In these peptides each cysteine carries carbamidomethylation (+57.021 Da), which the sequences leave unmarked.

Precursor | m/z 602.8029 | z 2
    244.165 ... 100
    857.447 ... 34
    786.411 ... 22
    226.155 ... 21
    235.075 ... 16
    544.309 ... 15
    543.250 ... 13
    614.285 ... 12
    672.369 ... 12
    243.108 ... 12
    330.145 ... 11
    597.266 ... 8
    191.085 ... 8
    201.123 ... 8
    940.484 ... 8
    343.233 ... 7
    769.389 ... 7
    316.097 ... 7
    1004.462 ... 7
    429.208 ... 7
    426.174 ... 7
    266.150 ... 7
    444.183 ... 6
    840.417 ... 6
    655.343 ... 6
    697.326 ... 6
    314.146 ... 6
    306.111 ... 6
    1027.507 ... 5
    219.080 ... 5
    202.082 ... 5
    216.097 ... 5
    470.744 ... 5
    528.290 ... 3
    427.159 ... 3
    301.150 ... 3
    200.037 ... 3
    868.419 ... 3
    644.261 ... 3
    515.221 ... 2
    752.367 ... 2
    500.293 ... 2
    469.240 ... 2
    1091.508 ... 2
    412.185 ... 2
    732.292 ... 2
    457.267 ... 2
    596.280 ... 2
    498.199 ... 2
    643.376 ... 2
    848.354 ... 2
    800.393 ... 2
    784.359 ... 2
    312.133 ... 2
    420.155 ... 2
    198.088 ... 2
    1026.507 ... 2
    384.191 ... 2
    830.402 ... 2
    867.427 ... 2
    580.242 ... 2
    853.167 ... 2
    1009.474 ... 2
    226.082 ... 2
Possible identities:
- LSM[Oxidation]ANQSNVPK [99%]
PTMs: oxidation on M3
Theoretical neutral mass: 1203.5918 Da
Precursor error: -0.4 ppm
Matched intensity: 72%
Backbone bonds with an ion: 8 of 10
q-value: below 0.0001
Order not fixed by the main ion series: S7-N8, P10-K11
Interpreted peaks:
| m/z | ion |
|---|---|
| 244.165 | y2 |
| 343.233 | y3 |
| 544.309 | y5 |
| 672.369 | y6 |
| 786.411 | y7 |
| 857.447 | y8 |
| 1091.508 | y10 |
| 201.123 | b2 |
| 226.155 | y2-H2O |
| 655.343 | y6-NH3 |
| 769.389 | y7-NH3 |
| 840.417 | y8-NH3 |
| 940.484 | y9-CH4SO |
| 330.145 | b3-H2O |
| 469.240 | b5-CH4SO |
| 191.085 | M[Oxidation]A-CO internal |
| 198.088 | QS-H2O internal |
| 202.082 | SN internal |
| 216.097 | QS internal |
| 219.080 | M[Oxidation]A internal |
| 235.075 | SM[Oxidation] internal |
| 243.108 | NQ internal |
| 301.150 | SNV internal |
| 306.111 | SM[Oxidation]A internal |
| 314.146 | ANQ internal |
| 420.155 | SM[Oxidation]AN internal |
| 429.208 | QSNV internal |
| 444.183 | NQSN internal |

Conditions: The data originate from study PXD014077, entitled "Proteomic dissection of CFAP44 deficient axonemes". The biological source of the sample is Leishmania mexicana MHOM/GT/2001/U1103. Sample details: strain: MHOM/GT/2001/U1103 Cas9 T7; material: flagellar skeletons (axonemes) of promastigotes; genotype: parental (Cas9 T7); extract: detergent- and salt-insoluble flagellar skeleton fraction. The proteins had been digested by trypsin. Acquisition: HCD on Q Exactive.